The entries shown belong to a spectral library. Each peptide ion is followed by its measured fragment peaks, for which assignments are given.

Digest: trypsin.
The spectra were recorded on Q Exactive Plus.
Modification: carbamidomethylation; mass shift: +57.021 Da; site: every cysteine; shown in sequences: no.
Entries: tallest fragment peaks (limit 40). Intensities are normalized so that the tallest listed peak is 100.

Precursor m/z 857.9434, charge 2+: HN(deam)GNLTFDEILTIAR
120.08 7 F immonium
126.05 14
129.10 12
136.08 7
138.05 6
144.07 14
156.08 34
175.12 33 y1+
185.16 13
186.08 11
199.11 19
201.12 16
204.09 15
227.10 32
253.09 57 b2+
272.17 100
287.10 12 N(deam)GN internal
298.14 7
424.15 7 b4+
460.29 17 y4+
519.23 12 b5-H2O+
537.24 16 b5+
573.37 14 y5+
686.45 7 y6+
729.36 7
746.37 6
815.50 27 y7+
839.93 7
840.42 14
848.93 97 prec-H2O++
900.38 11 b8+
930.53 33 y8+
1077.61 31 y9+
1078.59 19
1178.64 62 y10+
1291.73 19 y11+
1462.78 39 y13+
1559.82 14 y14-H2O+
1560.81 17 y14-NH3+
1577.82 59 y14+
Estimated probability: 0.99

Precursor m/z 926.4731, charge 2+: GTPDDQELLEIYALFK
147.11 20 y1+
185.09 6 PD-CO internal
213.09 37 PD internal
294.18 42 y2+
328.11 56 PDD internal
345.14 7
348.19 6 IYA internal
407.26 19 y3+
456.17 35 PDDQ internal
478.30 26 y4+
585.21 40 PDDQE internal
596.23 7 b6-H2O+
641.36 42 y5+
670.30 6
698.30 27 PDDQEL internal
703.40 6
725.27 6 b7-H2O+
754.45 27 y6+
811.37 6
838.43 7 y14-H2O++
838.93 20 y14-NH3++
839.42 7
847.44 100 y14++
883.49 64 y7+
917.46 7 prec-H2O++
940.42 8
996.57 65 y8+
1053.50 8
1109.66 54 y9+
1110.65 36
1238.70 35 y10+
1239.70 39 y10+ 13C
1288.61 6
1366.75 17 y11+
1481.77 13 y12+
1482.80 16
1596.81 17 y13+
1597.82 19 y13+ 13C
1693.89 14 y14+
1694.87 13
Estimated probability: 0.99